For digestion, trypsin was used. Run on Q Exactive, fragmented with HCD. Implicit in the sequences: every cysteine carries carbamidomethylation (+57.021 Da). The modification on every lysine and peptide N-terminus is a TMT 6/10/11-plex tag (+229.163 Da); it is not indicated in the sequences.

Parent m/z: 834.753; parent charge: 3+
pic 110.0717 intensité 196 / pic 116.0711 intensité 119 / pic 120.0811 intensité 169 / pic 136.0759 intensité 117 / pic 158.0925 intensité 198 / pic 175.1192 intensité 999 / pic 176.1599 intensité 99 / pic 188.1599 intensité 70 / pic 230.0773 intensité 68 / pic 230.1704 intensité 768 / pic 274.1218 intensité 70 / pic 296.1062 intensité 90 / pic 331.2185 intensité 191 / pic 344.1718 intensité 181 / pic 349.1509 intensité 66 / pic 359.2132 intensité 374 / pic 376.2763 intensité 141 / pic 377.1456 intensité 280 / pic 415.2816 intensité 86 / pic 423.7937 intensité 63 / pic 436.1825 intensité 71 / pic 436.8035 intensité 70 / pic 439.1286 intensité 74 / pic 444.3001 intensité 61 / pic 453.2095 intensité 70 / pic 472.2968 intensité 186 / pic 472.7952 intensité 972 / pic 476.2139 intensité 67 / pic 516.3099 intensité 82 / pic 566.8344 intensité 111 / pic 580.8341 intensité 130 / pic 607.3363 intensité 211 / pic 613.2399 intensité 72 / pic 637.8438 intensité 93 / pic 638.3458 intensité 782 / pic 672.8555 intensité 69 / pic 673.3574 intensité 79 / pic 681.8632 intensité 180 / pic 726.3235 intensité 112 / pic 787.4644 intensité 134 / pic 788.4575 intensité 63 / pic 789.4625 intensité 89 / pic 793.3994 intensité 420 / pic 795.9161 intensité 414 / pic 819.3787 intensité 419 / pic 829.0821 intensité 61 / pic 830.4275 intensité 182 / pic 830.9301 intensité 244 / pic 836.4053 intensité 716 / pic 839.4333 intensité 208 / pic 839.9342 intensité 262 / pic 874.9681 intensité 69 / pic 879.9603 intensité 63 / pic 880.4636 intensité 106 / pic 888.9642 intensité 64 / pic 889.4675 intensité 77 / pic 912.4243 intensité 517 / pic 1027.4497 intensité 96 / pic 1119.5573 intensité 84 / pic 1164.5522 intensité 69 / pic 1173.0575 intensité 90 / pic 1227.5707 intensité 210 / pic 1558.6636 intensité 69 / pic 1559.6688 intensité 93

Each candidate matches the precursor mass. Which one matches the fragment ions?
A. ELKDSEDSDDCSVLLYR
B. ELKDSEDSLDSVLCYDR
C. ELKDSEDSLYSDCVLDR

B; ELKDSEDSLDSVLCYDR.

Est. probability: 99%
Explained peaks:
y1 175.1192
b4^2 472.7952
b7^2 638.3458
intact tag 230.1704
y7 912.4243
b10^2 795.9161
b1 359.2132
b11^2 iso1 839.9342
b11-H2O^2 iso1 830.9301
y10 1227.5707
b11^2 839.4333
y1-NH3 158.0925
a1 331.2185
b2 472.2968
b11-H2O^2 830.4275
b8^2 681.8632
b6^2 580.8341
imm Y 136.0759
y5 726.3235
b12-H2O^2 iso1 880.4636
y8 1027.4497
y13 iso1 1559.6688
b3^2 415.2816
b5^2 516.3099
b8-H2O^2 iso1 673.3574
b12^2 iso1 889.4675
int(CYD) 439.1286
y4 613.2399
y3-NH3 436.1825
int(LC) 274.1218
y3 453.2095
b8-H2O^2 672.8555
y13 1558.6636
b12^2 888.9642
b12-H2O^2 879.9603
precursor-NH3^3 829.0821
a2 444.3001